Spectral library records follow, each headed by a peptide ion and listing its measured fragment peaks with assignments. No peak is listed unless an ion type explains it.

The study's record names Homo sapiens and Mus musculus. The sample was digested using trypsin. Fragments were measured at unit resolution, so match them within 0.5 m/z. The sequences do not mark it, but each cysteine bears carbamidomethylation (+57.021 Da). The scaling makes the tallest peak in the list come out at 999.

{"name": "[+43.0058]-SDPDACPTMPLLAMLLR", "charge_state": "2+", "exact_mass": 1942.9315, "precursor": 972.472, "peak_list": {"401.48": [30, "y3"],"458.29": [55, "b4"],"511.26": [33, "b5-H2O"],"529.19": [85, "b5"],"532.43": [56, "y4"],"603.54": [75, "y5"],"689.32": [367, "b6"],"708.87": [175, "y12(2+)"],"716.51": [87, "y6"],"850.29": [742, "y15(2+)"],"907.74": [999, "y16(2+)"],"926.65": [437, "y8"],"927.74": [220, "y8 iso1"],"1000.45": [114, "b9-H2O"],"1001.42": [76, "b9-H2O iso1"],"1018.58": [146, "b9"],"1019.76": [86, "b9 iso1"],"1228.68": [81, "b11"],"1255.86": [988, "y11"],"1256.84": [599, "y11 iso1"],"1415.92": [95, "y12"],"1416.95": [90, "y12 iso1"],"1769.92": [24, "b16"],"1770.93": [26, "b16 iso1"]}}
Reliability: strong